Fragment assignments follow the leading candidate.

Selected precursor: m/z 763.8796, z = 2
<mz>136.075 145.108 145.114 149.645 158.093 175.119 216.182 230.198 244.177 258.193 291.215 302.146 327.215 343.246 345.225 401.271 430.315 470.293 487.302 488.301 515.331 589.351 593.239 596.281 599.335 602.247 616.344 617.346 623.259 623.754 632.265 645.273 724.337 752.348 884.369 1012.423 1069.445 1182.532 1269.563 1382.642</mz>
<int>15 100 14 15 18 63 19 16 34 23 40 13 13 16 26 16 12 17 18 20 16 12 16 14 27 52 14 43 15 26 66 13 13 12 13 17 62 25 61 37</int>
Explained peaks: 175.119 is y1 | 596.281 is y6 | 724.337 is y8 | 884.369 is y9 | 1012.423 is y11 | 1069.445 is y12 | 1182.532 is y13 | 1269.563 is y14 | 258.193 is b1 | 345.225 is b2 | 515.331 is b4 | 158.093 is y1-17 | 302.146 is y3-17 | 327.215 is b2-18 | 230.198 is a1 | 430.315 is a3 | 136.075 is immonium Y | 145.108 is whole tag
Shortlist:
1. [+144.1021]-ISLGGAC[+57.0215]GAGGYGSR - confident
Modified residues: an iTRAQ 4-plex tag on the N-terminus and carbamidomethylation on C7
Elemental formula: C60[13C]3H103N20[15N]O21S
Calculated mass: 1525.7429 Da
Intensity explained: 49%
Backbone bonds with an ion: 8 of 14
Protein: Keratin, type II cytoskeletal 5 (Krt5, Q922U2)
Protein's organism: Mus musculus
Neutral mass: 1525.745 Da

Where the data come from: Source species: Mus musculus. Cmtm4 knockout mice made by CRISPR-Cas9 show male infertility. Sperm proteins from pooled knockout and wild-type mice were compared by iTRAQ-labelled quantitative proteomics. Sample details: material: sperm; itraq mix: Cmtm4 knockout and wild type. The proteins had been digested by trypsin. Acquisition instrument: Q Exactive.